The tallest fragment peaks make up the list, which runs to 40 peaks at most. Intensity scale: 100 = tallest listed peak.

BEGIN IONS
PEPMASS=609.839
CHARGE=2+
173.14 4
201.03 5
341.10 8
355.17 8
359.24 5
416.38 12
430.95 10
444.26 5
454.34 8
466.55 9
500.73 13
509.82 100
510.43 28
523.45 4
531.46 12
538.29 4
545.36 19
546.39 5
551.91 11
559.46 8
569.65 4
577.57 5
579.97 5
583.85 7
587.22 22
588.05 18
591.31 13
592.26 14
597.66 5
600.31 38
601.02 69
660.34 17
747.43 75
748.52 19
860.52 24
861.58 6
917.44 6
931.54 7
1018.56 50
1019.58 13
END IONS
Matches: {"TVSAISEDLKR": 0.99}
Mods: none; Elemental formula: C51H91N15O19; Theoretical neutral mass: 1217.6616 Da; Intensity explained: 67%; Bond coverage: 7 of 10; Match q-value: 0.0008; Neutral mass: 1217.663 Da; Order not shown by the fragments: T1-V2, L9-R11
Fragment ions: [(416.38, "y3 +LKR"), (531.46, "y4 +D"), (660.34, "y5 +E"), (747.43, "y6 +S"), (860.52, "y7 +I"), (430.95, "y7++"), (931.54, "y8 +A"), (466.55, "y8++"), (1018.56, "y9 +S"), (509.82, "y9++"), (201.03, "b2 +TV"), (359.24, "b4 +SA"), (341.10, "b4-H2O"), (454.34, "b5-H2O"), (173.14, "a2"), (444.26, "a5"), (559.46, "y10++ or b6"), (601.02, "p-H2O++"), (748.52, "y6 13C"), (861.58, "y7 13C"), (1019.58, "y9 13C")]

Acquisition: The study covers Bathymodiolus thermophilus and Bathymodiolus azoricus. Conditions of this sample: material: gill tissue. Enzyme used for proteolysis: trypsin. Fragment m/z values are accurate only to about 0.5.